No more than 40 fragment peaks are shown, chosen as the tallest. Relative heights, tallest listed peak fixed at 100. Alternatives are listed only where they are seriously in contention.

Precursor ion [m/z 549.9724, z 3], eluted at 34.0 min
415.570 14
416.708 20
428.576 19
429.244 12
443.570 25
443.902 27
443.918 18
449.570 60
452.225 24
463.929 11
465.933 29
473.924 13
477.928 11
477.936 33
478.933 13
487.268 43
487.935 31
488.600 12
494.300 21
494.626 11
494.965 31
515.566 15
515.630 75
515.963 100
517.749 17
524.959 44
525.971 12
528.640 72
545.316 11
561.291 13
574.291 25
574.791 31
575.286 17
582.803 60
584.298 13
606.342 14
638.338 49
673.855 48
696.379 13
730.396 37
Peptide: RVRM(ox)SADAMLKALLG, firm, 98%
Formula: C69H126N22O20S2
Theoretical neutral mass: 1646.8960 Da
Explained intensity: 28%
Cleavages seen: 7 of 14
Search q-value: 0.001
Taxon: Mus musculus
Observed mass: 1646.895 Da
Order not shown by the fragments: R1-D7, L14-G15
Ion assignments: 416.71 [b7²⁺] | 452.23 [b8²⁺] | 517.75 [b9²⁺] | 528.64 [precursor-CH4SO³⁺] | 574.29 [b10²⁺] | 574.79 [b10²⁺ isotope] | 638.34 [b11²⁺] | 673.86 [b12²⁺] | 730.40 [b13²⁺]

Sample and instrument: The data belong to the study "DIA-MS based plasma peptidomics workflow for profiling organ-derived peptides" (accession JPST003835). The sample was taken from Mus musculus. Conditions of this sample: material: muscle; extract: endogenous peptide extract. Enzyme field: none; sample not digested. Mass spectrometer used: timsTOF HT.